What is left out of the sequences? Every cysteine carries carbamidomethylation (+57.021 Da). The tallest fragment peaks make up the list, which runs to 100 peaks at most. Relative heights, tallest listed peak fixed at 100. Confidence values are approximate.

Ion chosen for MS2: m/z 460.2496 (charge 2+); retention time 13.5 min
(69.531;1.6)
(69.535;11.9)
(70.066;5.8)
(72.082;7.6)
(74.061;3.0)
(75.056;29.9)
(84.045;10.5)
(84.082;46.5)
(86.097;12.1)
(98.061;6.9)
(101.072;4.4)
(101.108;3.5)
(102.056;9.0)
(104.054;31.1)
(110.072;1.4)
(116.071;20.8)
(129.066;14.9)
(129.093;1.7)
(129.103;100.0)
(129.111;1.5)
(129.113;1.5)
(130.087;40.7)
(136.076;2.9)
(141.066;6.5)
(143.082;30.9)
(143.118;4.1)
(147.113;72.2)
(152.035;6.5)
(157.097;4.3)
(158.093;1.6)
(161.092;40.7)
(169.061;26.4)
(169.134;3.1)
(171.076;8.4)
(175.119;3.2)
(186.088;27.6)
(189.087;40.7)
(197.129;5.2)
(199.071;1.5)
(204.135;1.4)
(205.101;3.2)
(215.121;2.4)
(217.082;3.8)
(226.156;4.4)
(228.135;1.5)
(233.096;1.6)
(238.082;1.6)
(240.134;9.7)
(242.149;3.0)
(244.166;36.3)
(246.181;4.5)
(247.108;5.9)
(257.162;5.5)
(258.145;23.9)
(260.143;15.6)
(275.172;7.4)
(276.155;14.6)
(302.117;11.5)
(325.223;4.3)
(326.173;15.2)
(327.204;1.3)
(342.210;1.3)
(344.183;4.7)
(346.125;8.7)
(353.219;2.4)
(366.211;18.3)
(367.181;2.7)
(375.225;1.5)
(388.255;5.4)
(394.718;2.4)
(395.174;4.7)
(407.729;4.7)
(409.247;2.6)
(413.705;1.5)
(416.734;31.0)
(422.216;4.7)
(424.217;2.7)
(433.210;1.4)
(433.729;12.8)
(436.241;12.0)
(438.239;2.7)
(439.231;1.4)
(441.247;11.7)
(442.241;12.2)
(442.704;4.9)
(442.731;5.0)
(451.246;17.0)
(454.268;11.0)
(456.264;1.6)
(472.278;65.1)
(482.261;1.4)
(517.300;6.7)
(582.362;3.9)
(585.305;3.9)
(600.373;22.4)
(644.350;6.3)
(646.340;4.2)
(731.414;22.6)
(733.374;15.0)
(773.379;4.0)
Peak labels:
mz,ion
70.066,imm P
72.082,imm V
74.061,imm T
84.082,imm K-17
101.108,imm K
104.054,imm M
129.103,y1-18
130.087,y1-17
147.113,y1
161.092,a2
171.076,b2-18
189.087,b2
258.145,y2-18
276.155,y2
302.117,b3-18
325.223,internal KPV
326.173,internal PVQ(deam)
366.211,y6^2
375.225,y3
407.729,y7-18^2
416.734,y7^2
451.246,p-18^2
454.268,y4-18
456.264,internal MKPV
472.278,y4
600.373,y5
644.350,b6
731.414,y6
Candidates:
1. STMKPVQ(deam)K [0.98]
Monoisotopic mass: 918.4845 Da
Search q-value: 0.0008
Species: Mus musculus
Observed mass: 918.485 Da
Residues whose order the peaks leave open: none

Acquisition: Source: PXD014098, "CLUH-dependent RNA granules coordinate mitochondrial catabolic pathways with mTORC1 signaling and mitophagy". Source species: Mus musculus. The digestion used trypsin. Spectra were recorded on Q Exactive using HCD fragmentation.